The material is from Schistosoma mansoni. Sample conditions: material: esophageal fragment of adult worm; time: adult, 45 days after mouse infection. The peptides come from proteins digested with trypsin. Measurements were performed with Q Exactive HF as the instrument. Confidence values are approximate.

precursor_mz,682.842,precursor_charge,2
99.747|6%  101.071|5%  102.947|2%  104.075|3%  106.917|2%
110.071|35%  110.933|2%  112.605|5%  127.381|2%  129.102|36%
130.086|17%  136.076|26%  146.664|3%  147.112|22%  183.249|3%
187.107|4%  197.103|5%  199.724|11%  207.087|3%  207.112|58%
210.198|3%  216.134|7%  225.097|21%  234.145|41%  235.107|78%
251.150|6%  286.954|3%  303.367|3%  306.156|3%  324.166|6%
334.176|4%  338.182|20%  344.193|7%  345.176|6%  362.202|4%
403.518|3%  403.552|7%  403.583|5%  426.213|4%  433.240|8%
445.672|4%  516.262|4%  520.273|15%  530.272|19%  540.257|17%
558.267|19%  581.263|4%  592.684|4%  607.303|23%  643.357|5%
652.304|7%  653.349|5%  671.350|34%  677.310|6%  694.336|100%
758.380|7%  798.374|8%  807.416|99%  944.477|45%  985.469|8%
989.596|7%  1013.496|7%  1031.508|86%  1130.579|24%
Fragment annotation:
- y1 +K, 147.11
- y2 +S, 234.15
- y3 +Q, 362.20
- y4 +A, 433.24
- y5 +S, 520.27
- y6 +S, 607.30
- y7 +S, 694.34
- y8 +L, 807.42
- y9 +H, 944.48
- y10 +S, 1031.51
- y10²⁺, 516.26
- y11 +V, 1130.58
- b2 +AY, 235.11
- b3 +V, 334.18
- b5 +SH, 558.27
- b6 +L, 671.35
- b7 +S, 758.38
- y1-H2O, 129.10
- y1-NH3, 130.09
- y2-H2O, 216.13
- y3-H2O, 344.19
- y3-NH3, 345.18
- y7-NH3, 677.31
- y10-H2O, 1013.50
- b5-H2O, 540.26
- b10-H2O, 985.47
- a2, 207.11
- a5, 530.27
- a6, 643.36
- internal-VS, 187.11
- internal-SH-CO, 197.10
- internal-SH-H2O, 207.09
- internal-SH, 225.10
- internal-HL, 251.15
- internal-VSH-H2O, 306.16
- internal-VSH, 324.17
- internal-SHL, 338.18
- imm(Q), 101.07
- imm(H), 110.07
- imm(Y), 136.08
Interpretation: AYVSHLSSSAQSK (prob. 0.99)
Formula: C58H93N17O21; Calculated monoisotopic mass: 1363.6732 Da; Bond coverage: 11 of 12; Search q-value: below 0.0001; From protein: Putative elongation factor-1 beta,delta (A0A3Q0KBP0); Measured neutral mass: 1363.669 Da; Order taken from the database: A1-Y2